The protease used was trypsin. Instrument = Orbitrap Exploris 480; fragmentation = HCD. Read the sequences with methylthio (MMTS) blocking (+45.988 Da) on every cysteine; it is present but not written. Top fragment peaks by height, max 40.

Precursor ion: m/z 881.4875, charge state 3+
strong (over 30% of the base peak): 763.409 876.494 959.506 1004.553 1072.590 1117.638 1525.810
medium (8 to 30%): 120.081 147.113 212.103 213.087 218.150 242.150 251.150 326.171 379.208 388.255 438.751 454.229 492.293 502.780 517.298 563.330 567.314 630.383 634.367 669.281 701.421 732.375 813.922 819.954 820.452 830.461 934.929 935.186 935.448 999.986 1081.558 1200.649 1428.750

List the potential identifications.
LHQLAAELQLPDLQLEEALEAVAK
Confidence: 99%

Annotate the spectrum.
y1+	147.113
int. PD	213.087
y2+	218.150
int. QL	242.150
b2+	251.150
int. LPD	326.171
b3+	379.208
y4+	388.255
b8++	438.751
int. QLPD	454.229
b4+	492.293
b9++	502.780
y5+	517.298
b5+	563.330
int. PDLQL	567.314
y6+	630.383
b6+	634.367
y7+	701.421
b7+	763.409
y15++	819.954
y15++ M+1	820.452
y8+	830.461
b8+	876.494
y9+	959.506
b9+	1004.553
y10+	1072.590
b10+	1117.638
y11+	1200.649
y13+	1428.750
y14+	1525.810

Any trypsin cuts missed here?
Missed cleavages: none.